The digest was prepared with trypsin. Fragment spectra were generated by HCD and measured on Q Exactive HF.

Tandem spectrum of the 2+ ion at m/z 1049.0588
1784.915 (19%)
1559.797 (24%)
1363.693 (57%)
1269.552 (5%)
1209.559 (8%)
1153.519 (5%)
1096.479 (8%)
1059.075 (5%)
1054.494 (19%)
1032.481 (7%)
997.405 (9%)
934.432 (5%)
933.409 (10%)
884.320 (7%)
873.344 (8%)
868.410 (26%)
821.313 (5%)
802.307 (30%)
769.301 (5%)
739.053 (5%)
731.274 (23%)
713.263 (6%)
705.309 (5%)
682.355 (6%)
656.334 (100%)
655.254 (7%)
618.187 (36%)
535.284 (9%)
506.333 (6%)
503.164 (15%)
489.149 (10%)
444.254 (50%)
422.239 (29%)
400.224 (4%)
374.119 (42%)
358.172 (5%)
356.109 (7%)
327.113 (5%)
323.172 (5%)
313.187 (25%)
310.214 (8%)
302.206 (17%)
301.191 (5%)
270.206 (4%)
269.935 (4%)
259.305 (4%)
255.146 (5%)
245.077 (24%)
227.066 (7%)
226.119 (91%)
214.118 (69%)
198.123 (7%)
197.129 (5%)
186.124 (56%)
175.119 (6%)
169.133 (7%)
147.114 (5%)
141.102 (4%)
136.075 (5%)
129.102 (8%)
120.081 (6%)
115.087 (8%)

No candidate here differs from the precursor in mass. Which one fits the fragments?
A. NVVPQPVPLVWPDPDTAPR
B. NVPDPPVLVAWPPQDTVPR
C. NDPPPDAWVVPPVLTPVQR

A, which is NVVPQPVPLVWPDPDTAPR. Match counts for b and y ions: 11 for A, 2 for B and 1 for C.

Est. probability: 99%
Peak annotations:
169.133 → int(VP-CO)
175.119 → y1
186.124 → a2
197.129 → int(VP)
198.123 → int(PQ-CO)
214.118 → b2
226.119 → int(PQ)
255.146 → y2-NH3
310.214 → int(VPL)
313.187 → b3
323.172 → int(PQP)
422.239 → int(VPQP)
444.254 → y4
506.333 → int(PVPLV)
656.334 → y6
682.355 → y12²⁺
868.410 → y8
1054.494 → y9
1363.693 → y12
1559.797 → y14
1784.915 → y16